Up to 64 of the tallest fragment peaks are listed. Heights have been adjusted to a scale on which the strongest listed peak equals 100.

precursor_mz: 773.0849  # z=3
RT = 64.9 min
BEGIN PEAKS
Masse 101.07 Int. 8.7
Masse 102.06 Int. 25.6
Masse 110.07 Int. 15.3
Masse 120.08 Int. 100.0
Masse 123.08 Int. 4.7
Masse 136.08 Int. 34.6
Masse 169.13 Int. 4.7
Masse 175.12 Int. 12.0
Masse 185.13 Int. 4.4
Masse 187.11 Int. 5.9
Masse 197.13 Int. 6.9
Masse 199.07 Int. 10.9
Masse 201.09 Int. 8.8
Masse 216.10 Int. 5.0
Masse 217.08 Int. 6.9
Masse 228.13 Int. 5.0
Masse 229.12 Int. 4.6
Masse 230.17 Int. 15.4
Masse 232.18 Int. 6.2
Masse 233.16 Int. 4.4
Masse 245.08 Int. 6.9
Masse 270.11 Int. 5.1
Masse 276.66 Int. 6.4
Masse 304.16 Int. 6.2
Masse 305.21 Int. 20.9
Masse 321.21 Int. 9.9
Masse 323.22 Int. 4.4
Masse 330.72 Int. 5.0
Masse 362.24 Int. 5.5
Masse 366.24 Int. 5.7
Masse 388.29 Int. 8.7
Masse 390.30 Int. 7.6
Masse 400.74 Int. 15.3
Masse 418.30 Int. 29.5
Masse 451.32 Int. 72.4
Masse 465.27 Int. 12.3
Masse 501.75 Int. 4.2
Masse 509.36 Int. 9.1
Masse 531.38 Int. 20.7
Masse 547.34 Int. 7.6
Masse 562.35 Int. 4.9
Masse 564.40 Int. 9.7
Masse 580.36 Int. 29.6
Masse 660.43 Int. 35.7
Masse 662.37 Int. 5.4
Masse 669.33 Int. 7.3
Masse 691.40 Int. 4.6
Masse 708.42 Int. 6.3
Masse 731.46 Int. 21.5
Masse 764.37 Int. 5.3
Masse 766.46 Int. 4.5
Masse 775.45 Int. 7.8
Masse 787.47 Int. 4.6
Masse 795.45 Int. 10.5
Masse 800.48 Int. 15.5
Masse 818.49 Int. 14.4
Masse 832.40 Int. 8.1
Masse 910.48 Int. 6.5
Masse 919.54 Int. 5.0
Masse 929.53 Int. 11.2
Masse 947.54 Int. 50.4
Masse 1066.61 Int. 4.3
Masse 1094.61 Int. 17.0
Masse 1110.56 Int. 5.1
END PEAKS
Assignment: [+304.2071]-LLEASEFLAEDSQEK[+304.2071]
Confidence in the match: very high
Alternative assignments: none
Elemental formula: C90[13C]14H167N19[15N]4O35 | Mass error: -0.7 ppm | Cleavages seen: 13 of 14 | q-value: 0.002 | Protein's organism: Homo sapiens | Measured neutral mass: 2316.233 Da | Peptide ends: one end was not made by the enzyme | Order not shown by the fragments: A9-E10
Explained peaks: 120.08 immonium F | 451.32 y1+ | 947.54 b6+ | 660.43 b3+ | 580.36 y2+ | 418.30 b1+ | 102.06 immonium E | 731.46 b4+ | 305.21 intact tag | 531.38 b2+ | 1094.61 b7+ | 800.48 b5-H2O+ | 818.49 b5+ | 929.53 b6-H2O+ | 199.07 internal-SE-H2O | 795.45 y4+ | 201.09 internal-EA | 101.07 immonium Q | 390.30 a1+ | 217.08 internal-SE | 245.08 internal-ED | 910.48 y5+ | 708.42 y3+ | 1110.56 y7+ | 919.54 a6+ | 216.10 internal-SQ | 562.35 y2-H2O+ | 691.40 y3-NH3+ | 185.13 internal-LA | 1066.61 a7+

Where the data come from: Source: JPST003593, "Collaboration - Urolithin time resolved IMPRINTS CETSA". The sample under study is from Homo sapiens. Experimental condition: strain: HEK293; material: cells; fraction: 8. Proteolysis was carried out with trypsin. Recorded with HCD fragmentation (instrument: Q Exactive).